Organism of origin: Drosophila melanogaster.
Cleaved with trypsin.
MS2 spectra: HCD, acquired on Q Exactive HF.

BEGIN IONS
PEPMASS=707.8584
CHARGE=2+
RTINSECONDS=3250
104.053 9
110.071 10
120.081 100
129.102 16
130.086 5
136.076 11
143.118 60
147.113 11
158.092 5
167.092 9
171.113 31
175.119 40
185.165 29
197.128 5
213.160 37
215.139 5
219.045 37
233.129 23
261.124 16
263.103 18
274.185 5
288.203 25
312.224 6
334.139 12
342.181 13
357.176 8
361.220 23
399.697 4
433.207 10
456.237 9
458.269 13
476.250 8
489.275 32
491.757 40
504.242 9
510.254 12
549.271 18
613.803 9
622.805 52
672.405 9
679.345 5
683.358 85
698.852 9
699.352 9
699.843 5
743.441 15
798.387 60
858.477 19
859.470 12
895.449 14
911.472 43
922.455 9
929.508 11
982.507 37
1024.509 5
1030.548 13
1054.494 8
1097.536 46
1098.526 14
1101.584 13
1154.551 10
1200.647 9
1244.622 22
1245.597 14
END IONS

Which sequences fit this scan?
GLFDALDH(+57.02)QSVR
Estimated confidence: high, 90%

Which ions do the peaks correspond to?
Imm-H 110.07, Imm-F 120.08, a2 143.12, y1-17 158.09, b2 171.11, y1 175.12, int FD 263.10, y2 274.19, int FDA 334.14, y3 361.22, y6(2+) 399.70, b4 433.21, y7(2+) 456.24, a5 476.25, y4 489.28, y8(2+) 491.76, b5 504.24, y9(2+) 549.27, y10-18(2+) 613.80, y10(2+) 622.81, y11(2+) 679.35, y5 683.36, parent-18(2+) 698.85, parent-17(2+) 699.35, y6 798.39, y7 911.47, y8 982.51, b9 1054.49, y9 1097.54